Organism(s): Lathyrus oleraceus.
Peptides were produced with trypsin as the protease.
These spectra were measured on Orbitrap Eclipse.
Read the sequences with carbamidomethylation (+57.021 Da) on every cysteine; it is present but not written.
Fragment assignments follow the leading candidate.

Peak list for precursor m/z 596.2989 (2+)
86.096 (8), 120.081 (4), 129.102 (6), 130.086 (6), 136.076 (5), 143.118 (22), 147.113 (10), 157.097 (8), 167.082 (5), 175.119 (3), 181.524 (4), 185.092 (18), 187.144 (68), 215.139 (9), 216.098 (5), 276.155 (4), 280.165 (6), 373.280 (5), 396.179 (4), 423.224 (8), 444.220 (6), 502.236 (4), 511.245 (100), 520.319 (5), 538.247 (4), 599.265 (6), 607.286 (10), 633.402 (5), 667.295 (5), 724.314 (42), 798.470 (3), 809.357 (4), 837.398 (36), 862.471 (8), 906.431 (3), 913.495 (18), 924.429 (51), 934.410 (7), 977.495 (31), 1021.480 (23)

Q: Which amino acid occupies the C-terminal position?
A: K, that is, lysine.

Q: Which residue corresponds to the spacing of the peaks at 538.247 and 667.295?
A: The spacing of 129.048 matches glutamate (E), whose residue mass is 129.043.

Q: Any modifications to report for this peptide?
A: No, nothing to report.

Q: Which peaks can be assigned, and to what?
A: 147.113 is y1 +K, 276.155 is y2 +E, 423.224 is y3 +F, 538.247 is y4 +D, 667.295 is y5 +E, 724.314 is y6 +G, 837.398 is y7 +I, 924.429 is y8 +S, 1021.480 is y9 +P, 511.245 is y9(2+), 129.102 is y1-H2O, 130.086 is y1-NH3, 502.236 is y9-H2O(2+), 143.118 is a2, 157.097 is int PS-CO, 167.082 is int PS-H2O, 185.092 is int PS, 599.265 is int PSIGED, 86.096 is imm L/I, 120.081 is imm F

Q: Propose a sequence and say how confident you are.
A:
1) GLPSIGEDFEK, 99%